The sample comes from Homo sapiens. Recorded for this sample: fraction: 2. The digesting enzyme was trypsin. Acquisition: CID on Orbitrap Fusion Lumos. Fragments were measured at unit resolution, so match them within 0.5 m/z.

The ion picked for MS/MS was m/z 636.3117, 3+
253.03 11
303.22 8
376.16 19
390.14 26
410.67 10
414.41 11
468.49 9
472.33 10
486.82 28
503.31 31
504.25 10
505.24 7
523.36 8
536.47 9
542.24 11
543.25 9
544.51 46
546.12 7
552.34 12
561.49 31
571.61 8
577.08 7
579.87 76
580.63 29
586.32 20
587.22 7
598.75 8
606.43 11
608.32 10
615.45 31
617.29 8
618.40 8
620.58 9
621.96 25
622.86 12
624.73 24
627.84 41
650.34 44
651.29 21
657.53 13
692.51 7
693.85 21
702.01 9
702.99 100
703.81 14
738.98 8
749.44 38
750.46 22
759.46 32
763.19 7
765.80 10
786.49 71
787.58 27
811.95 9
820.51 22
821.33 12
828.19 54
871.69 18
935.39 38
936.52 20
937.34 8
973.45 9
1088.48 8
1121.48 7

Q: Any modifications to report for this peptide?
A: Yes. On the peptide: a TMT 6/10/11-plex tag on the N-terminus and oxidation on M10.

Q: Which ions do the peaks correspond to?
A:
- 253.03: y2 +SF
- 390.14: y3 +H
- 503.31: y4 +L
- 650.34: y5 +M[Oxidation]
- 749.44: y6 +V
- 820.51: y7 +A
- 410.67: y7^2
- 935.39: y8 +D
- 468.49: y8^2
- 1121.48: y9 +W
- 561.49: y9^2
- 414.41: b2 +[TMT6plex]-AL
- 657.53: b4 +QD
- 786.49: b5 +E
- 544.51: b7^2 +WD
- 579.87: b8^2 +A
- 702.99: b10^2 +VM[Oxidation]
- 759.46: b11^2 +L
- 828.19: b12^2 +H
- 871.69: b13^2 +S
- 620.58: b9-H2O^2
- 693.85: b10-H2O^2
- 504.25: y4 iso1
- 651.29: y5 iso1
- 750.46: y6 iso1
- 787.58: b5 iso1
- 821.33: y7 iso1
- 936.52: y8 iso1

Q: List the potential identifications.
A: [TMT6plex]-ALQDEWDAVM[Oxidation]LHSF - 99%

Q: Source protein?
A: Pre-mRNA-processing factor 19 (PRPF19, Q9UMS4), residues 77 to 90.